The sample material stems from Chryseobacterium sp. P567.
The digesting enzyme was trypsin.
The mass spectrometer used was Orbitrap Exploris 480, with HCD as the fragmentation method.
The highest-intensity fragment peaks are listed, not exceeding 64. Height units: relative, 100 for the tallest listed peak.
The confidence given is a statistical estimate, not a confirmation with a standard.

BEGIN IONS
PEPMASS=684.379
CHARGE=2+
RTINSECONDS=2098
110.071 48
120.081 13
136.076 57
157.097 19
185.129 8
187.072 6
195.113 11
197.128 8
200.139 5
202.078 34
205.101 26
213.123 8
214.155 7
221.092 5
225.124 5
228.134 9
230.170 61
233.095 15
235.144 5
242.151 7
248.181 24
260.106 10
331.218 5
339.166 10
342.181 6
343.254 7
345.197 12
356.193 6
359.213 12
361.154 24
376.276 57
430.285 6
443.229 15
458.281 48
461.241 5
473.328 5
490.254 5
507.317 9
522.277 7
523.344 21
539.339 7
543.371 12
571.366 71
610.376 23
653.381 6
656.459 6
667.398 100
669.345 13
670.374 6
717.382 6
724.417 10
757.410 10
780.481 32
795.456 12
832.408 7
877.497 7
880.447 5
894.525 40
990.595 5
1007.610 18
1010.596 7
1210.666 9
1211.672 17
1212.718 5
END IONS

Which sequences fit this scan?
TMQLNLGSFK(+229.16)
How sure: 99%

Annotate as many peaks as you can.
120.08: Imm-F
205.10: a2
230.17: tag ion
233.10: b2
356.19: int(QLN)
361.15: b3
376.28: y1
523.34: y2
610.38: y3
667.40: y4
780.48: y5
877.50: y6-NH3
894.53: y6
1007.61: y7

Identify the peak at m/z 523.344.
The signal at m/z 523.344 corresponds to y2, namely the last 2 residues (FK), charge 1+.

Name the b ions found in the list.
b2 and b3.

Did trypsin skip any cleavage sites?
No site was missed.